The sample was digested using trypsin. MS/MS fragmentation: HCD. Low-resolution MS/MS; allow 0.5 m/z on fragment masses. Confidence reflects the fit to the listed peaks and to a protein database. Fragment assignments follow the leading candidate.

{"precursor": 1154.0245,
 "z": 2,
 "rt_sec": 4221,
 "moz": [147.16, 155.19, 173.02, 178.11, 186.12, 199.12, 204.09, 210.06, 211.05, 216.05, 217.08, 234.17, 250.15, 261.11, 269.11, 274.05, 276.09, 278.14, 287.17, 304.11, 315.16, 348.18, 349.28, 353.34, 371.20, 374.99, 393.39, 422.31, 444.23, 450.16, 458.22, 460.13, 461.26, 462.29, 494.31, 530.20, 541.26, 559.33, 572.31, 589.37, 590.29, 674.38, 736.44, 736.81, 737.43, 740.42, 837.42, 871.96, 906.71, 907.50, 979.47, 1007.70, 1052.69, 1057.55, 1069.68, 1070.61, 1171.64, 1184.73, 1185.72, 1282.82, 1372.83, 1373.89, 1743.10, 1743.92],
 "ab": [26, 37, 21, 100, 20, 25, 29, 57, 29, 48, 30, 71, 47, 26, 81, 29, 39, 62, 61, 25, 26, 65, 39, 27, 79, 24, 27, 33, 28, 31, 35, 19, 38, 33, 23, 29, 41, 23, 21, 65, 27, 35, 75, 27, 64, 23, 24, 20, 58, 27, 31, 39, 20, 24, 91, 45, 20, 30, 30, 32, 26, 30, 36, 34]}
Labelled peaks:
147.16,y(1) +K
234.17,y(2) +S
348.18,y(3) +N
461.26,y(4) +I
589.37,y(5) +Q
736.44,y(6) +F
906.71,y(8) +GI
1069.68,y(9) +Y
1184.73,y(10) +D
1372.83,y(12) +ST
871.96,y(16)(2+)
173.02,b(2) +AT
287.17,b(3) +N
450.16,b(4) +Y
444.23,y(4)-17
572.31,y(5)-17
155.19,b(2)-18
269.11,b(3)-18
590.29,y(5) 13C
1070.61,y(9) 13C
Potential peptides:
  ATNYN[Deamidated]PGSESTDYGIFQINSK: 0.90
Monoisotopic mass: 2306.0339 Da
Precursor mass error: +0.2 ppm
Cleavages seen: 14 of 20